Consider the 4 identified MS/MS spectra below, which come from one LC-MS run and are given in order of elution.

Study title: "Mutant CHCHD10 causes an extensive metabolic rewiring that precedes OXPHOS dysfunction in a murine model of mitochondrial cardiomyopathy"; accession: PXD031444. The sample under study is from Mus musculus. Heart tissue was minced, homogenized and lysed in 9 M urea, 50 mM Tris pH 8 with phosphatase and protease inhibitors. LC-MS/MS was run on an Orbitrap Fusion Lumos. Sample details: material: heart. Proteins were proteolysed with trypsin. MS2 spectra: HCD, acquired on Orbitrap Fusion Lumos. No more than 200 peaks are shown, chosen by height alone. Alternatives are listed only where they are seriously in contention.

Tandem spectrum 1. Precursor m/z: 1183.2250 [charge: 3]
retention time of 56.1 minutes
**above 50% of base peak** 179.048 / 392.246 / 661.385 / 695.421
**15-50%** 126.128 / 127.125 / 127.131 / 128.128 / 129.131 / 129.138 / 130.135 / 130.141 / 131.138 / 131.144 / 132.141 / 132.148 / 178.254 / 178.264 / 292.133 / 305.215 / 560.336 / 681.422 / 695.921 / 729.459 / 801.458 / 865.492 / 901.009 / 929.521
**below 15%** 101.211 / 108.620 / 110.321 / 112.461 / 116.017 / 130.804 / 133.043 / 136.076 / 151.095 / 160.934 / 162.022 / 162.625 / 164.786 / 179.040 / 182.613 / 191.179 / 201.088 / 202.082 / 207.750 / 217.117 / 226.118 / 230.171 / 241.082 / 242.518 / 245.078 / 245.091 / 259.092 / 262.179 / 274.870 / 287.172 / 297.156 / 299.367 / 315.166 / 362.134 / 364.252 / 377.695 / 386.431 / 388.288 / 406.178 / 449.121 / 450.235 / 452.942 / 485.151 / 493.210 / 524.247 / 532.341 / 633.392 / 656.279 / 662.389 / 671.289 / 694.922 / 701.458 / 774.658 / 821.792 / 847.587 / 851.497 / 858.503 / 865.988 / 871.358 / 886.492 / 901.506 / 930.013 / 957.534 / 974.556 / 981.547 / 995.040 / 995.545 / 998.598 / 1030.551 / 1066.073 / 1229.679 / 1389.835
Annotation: y1 +C[+57.0215] at 179.048; y2 +L at 292.133; y4 +GG at 406.178; y5 +S at 493.210; b1 +[+304.2071]-S at 392.246; b3 +PA at 560.336; b4 +T at 661.385; b6 +PQ at 886.492; b7 +A at 957.534; b8 +K[+304.2071] at 1389.835; b8++ at 695.421; b10++ +PD at 801.458; b12++ +GA at 865.492; b13++ +A at 901.009; b14++ +G at 929.521; b15++ +M at 995.040; b16++ +A at 1030.551; b17++ +A at 1066.073; a1 at 364.252; a3 at 532.341; a4 at 633.392; a6 at 858.503; int AE at 201.088; int SGG at 202.082; int PQ at 226.118; int EE-H2O at 241.082; int ED at 245.078; int EE at 259.092; int PQA at 297.156; int SGGL at 315.166; int PQAK[+304.2071] at 729.459; imm(C(cam)) at 133.043; imm(Y) at 136.076; intact tag at 305.215; tag reporter at 126.128; tag reporter at 127.125; tag reporter at 127.131; tag reporter at 128.128; tag reporter at 129.131; tag reporter at 129.138; tag reporter at 130.135; tag reporter at 130.141; tag reporter at 131.138; tag reporter at 131.144; tag reporter at 132.141; tag reporter at 132.148; b4 M+1 at 662.389; b8++ M+1 at 695.921; b12++ M+1 at 865.988; b13++ M+1 at 901.506; b15++ M+1 at 995.545
Best candidate: [+304.2071]-SPATPQAK[+304.2071]PDGAAGMAAEEEEDEYSGGLC[+57.0215] via the M+1 peak
Confidence: firm
Modified residues: a TMTpro tag on the N-terminus, a TMTpro tag on K8 and carbamidomethylation on C29; Elemental formula: C136[13C]14H234N34[15N]4O56S2; Intensity explained: 76%; Observed mass: 3546.653 Da (M+1 peak); Stretches of unproven order: P2-A3, P5-Q6, P9-D10, G11-A12, E18-Y24

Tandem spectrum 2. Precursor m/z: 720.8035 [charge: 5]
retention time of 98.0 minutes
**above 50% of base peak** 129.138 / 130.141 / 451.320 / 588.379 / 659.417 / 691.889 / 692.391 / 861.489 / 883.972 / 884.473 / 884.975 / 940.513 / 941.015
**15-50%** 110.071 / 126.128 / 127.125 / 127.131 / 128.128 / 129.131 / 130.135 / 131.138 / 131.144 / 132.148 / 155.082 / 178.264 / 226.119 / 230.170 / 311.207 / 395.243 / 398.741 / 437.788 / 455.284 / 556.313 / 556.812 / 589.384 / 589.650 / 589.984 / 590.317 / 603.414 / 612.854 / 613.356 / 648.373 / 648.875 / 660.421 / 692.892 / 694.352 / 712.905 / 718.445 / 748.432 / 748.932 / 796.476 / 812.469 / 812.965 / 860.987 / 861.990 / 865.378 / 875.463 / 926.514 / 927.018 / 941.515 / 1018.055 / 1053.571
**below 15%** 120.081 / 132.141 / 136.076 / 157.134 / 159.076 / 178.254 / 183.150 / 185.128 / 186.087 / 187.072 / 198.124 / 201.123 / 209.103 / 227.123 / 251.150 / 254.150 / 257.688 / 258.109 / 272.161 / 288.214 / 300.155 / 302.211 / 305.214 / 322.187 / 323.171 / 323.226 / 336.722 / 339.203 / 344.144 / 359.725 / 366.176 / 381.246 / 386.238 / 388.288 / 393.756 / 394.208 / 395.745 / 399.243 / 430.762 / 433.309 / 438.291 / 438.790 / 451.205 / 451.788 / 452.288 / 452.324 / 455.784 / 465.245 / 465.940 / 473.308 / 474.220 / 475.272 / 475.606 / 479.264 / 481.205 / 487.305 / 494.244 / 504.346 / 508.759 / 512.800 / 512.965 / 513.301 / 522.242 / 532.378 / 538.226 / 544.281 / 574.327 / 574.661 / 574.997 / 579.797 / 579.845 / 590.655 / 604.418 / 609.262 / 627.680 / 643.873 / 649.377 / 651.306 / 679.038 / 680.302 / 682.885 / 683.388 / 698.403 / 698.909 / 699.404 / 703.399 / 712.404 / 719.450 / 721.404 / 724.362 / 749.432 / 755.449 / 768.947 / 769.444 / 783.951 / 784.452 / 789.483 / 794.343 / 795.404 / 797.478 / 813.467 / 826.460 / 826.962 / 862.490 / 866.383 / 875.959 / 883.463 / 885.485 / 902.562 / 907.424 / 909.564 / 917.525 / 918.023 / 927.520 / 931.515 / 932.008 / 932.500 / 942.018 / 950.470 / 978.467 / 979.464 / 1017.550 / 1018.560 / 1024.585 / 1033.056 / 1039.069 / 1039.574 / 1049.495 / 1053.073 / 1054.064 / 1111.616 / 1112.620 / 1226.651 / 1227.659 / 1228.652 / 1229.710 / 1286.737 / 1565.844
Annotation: y1 +K[+304.2071] at 451.320; y2 +H at 588.379; y3 +A at 659.417; y4 +H at 796.476; y4++ at 398.741; y5 +L at 909.564; y5++ at 455.284; y6 +D at 1024.585; y6++ at 512.800; y7 +S at 1111.616; y7++ at 556.313; y8++ +L at 612.854; y9++ +A at 648.373; y10++ +S at 691.889; y11++ +L at 748.432; y12++ +A at 783.951; y13++ +G at 812.469; y14++ +P at 860.987; y14+++ at 574.327; y15++ +L at 917.525; b2 +K[+304.2071]V at 532.378; b3 +A at 603.414; b3++ at 302.211; b4 +D at 718.445; b4++ at 359.725; b5 +A at 789.483; b5++ at 395.243; b6 +L at 902.562; b6++ at 451.788; b7++ +A at 487.305; b9++ +NA at 579.845; b10 +A at 1229.710; b11 +G at 1286.737; b11++ at 643.873; b12++ +H at 712.404; b12+++ at 475.272; b13++ +L at 768.947; b13+++ at 512.965; b14++ +D at 826.460; b15++ +D at 883.972; b15+++ at 589.650; b16++ +L at 940.513; b18++ +PG at 1017.550; b19++ +A at 1053.073; y1-H2O at 433.309; y10-H2O++ at 682.885; b2-H2O++ at 257.688; b5-H2O++ at 386.238; b12-H2O++ at 703.399; b15-NH3++ at 875.463; b16-H2O++ at 931.515; int PG at 155.082; int AL-CO at 157.134; int SA at 159.076; int AL at 185.128; int AN at 186.087; int AD at 187.072; int LS at 201.123; int HA at 209.103; int PGA at 226.119; int HL at 251.150; int ALS-H2O at 254.150; int ADA at 258.109; int ALS at 272.161; int DAL at 300.155; int LHA at 322.187; int LPGA at 339.203; int LDD at 344.144; int HLD at 366.176; int HLDD at 481.205; imm(H) at 110.071; intact tag at 305.214; tag reporter at 126.128; tag reporter at 127.125; tag reporter at 127.131; tag reporter at 128.128; tag reporter at 129.131; tag reporter at 129.138; tag reporter at 130.135; tag reporter at 130.141; tag reporter at 131.138; tag reporter at 131.144; tag reporter at 132.141; tag reporter at 132.148; int PGA M+1 at 227.123; b5++ M+1 at 395.745; y4++ M+1 at 399.243; b6++ M+1 at 452.288; y1 M+1 at 452.324; y5++ M+1 at 455.784; b12+++ M+1 at 475.606; b13+++ M+1 at 513.301; y7++ M+1 at 556.812; y14+++ M+1 at 574.661; y14+++ M+2 at 574.997; y2 M+1 at 589.384; b15+++ M+1 at 589.984; b15+++ M+2 at 590.317; b15+++ M+3 at 590.655; b3 M+1 at 604.418; y8++ M+1 at 613.356; y9++ M+1 at 648.875; y9++ M+2 at 649.377; y3 M+1 at 660.421; y10-H2O++ M+1 at 683.388; y10++ M+1 at 692.391; y10++ M+2 at 692.892; b12++ M+1 at 712.905; b4 M+1 at 719.450; y11++ M+1 at 748.932; y11++ M+2 at 749.432; b13++ M+1 at 769.444; y12++ M+1 at 784.452; y4 M+1 at 797.478; y13++ M+1 at 812.965; y13++ M+2 at 813.467; b14++ M+1 at 826.962; y14++ M+1 at 861.489; y14++ M+2 at 861.990; y14++ M+3 at 862.490; b15-NH3++ M+1 at 875.959; b15++ M+1 at 884.473; b15++ M+2 at 884.975; y15++ M+1 at 918.023; b16-H2O++ M+1 at 932.008; b16++ M+1 at 941.015; b16++ M+2 at 941.515; b16++ M+3 at 942.018; b18++ M+1 at 1018.055; b18++ M+2 at 1018.560; b19++ M+1 at 1053.571; b19++ M+2 at 1054.064
Best candidate: K[+304.2071]VADALANAAGHLDDLPGALSALSDLHAHK[+304.2071]
Confidence: good
Modified residues: a TMTpro tag on K1 and a TMTpro tag on K30; Elemental formula: C146[13C]14H261N41[15N]4O48; Mass error: +2.6 ppm; Intensity explained: 81%; Observed mass: 3598.981 Da; Stretches of unproven order: K1-V2, N8-A9

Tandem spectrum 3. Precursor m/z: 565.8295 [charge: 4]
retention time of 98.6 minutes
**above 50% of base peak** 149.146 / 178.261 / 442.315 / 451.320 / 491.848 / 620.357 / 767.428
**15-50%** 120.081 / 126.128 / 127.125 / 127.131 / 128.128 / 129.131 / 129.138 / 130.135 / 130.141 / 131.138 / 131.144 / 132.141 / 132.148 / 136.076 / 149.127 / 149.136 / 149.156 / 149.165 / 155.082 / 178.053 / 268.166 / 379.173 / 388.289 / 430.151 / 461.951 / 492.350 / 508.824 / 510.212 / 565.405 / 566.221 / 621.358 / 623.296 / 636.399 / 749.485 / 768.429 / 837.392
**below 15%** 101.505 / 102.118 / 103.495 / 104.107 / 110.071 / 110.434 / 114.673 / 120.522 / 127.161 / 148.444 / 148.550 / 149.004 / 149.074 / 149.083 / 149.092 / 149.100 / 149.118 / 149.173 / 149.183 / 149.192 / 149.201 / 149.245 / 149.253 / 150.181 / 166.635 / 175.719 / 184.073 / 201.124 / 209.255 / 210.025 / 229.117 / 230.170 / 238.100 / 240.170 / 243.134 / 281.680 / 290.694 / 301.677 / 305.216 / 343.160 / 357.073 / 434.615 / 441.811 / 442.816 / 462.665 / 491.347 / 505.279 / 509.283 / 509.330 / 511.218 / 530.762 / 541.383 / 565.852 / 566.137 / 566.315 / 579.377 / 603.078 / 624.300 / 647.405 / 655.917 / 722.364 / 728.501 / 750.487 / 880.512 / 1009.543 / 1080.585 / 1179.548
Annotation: y1 +K[+304.2071] at 451.320; y2 +Q at 579.377; y3 +G at 636.399; y4 +L at 749.485; y7++ +PGI at 508.824; b3 +[+304.2071]-TVD at 620.357; b4 +F at 767.428; b5 +L at 880.512; b6 +E at 1009.543; b7 +A at 1080.585; y2-NH3++ at 281.680; int PGI at 268.166; imm(F) at 120.081; imm(Y) at 136.076; intact tag at 305.216; tag reporter at 126.128; tag reporter at 127.125; tag reporter at 127.131; tag reporter at 128.128; tag reporter at 129.131; tag reporter at 129.138; tag reporter at 130.135; tag reporter at 130.141; tag reporter at 131.138; tag reporter at 131.144; tag reporter at 132.141; tag reporter at 132.148; y7++ M+1 at 509.330; b3 M+1 at 621.358; y4 M+1 at 750.487; b4 M+1 at 768.429
Best candidate: [+304.2071]-TVDFLEAYPGILGQK[+304.2071] via the M+1 peak
Confidence: firm
Modified residues: a TMTpro tag on the N-terminus and a TMTpro tag on K15; Elemental formula: C93[13C]14H169N19[15N]4O29; Intensity explained: 40%; Observed mass: 2259.289 Da (M+1 peak); Stretches of unproven order: T1-D3, P9-I11

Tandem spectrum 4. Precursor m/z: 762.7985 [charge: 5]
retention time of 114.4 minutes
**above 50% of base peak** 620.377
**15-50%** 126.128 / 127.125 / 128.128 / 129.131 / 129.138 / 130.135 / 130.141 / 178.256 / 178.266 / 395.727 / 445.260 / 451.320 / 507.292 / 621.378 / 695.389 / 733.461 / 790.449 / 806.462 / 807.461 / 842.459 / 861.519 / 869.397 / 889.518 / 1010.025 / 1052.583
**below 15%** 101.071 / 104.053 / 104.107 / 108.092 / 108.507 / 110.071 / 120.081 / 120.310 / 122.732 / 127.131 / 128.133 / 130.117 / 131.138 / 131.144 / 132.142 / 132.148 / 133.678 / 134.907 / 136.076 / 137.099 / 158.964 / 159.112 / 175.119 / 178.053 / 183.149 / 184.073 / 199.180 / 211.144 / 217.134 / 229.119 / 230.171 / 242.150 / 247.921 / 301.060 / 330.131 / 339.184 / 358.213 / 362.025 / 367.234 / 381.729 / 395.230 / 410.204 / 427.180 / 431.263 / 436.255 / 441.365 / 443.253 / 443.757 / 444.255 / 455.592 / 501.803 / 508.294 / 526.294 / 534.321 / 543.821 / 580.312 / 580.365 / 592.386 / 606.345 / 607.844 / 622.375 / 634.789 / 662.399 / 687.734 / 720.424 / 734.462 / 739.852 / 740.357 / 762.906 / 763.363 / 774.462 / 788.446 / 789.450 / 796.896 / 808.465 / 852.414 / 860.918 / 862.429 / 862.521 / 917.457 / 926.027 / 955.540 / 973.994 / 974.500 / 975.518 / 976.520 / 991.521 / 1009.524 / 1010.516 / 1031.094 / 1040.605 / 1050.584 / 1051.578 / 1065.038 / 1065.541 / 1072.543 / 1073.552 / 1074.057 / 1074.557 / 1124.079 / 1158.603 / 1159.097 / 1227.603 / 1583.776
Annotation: y1 +R at 175.119; y7 at 862.429; y8 +L at 975.518; y10 +HD at 1227.603; y12++ +HN at 739.852; y14++ +EL at 860.918; y15++ +I at 917.457; y16++ +L at 973.994; y17++ +A at 1009.524; y20++ +AVQ at 1158.603; b1 +[+304.2071]-M at 436.255; b2 +A at 507.292; b3 +L at 620.377; b4 +I at 733.461; b5 +Q at 861.519; y18-NH3++ at 1065.038; a3 at 592.386; int EEA at 330.131; imm(Q) at 101.071; imm(M) at 104.053; imm(H) at 110.071; tag reporter at 126.128; tag reporter at 127.125; tag reporter at 127.131; tag reporter at 128.128; tag reporter at 128.133; tag reporter at 129.131; tag reporter at 129.138; tag reporter at 130.135; tag reporter at 130.141; tag reporter at 131.138; tag reporter at 131.144; tag reporter at 132.142; tag reporter at 132.148; b2 M+1 at 508.294; b3 M+1 at 621.378; b4 M+1 at 734.462; y12++ M+1 at 740.357; b5 M+1 at 862.521; y16++ M+1 at 974.500; y8 M+1 at 976.520; y17++ M+1 at 1010.025; y18-NH3++ M+1 at 1065.541; y20++ M+1 at 1159.097
Best candidate: [+304.2071]-MALIQMGSVEEAVQALIELHNHDLGENHHLR via the M+1 peak
Confidence: firm
Modified residues: a TMTpro tag on the N-terminus; Elemental formula: C158[13C]7H267N47[15N]2O50S2; Intensity explained: 43%; Observed mass: 3808.956 Da (M+1 peak); Stretches of unproven order: M6-E11, A12-Q14, E18-L19, H20-N21, H22-D23, G25-L30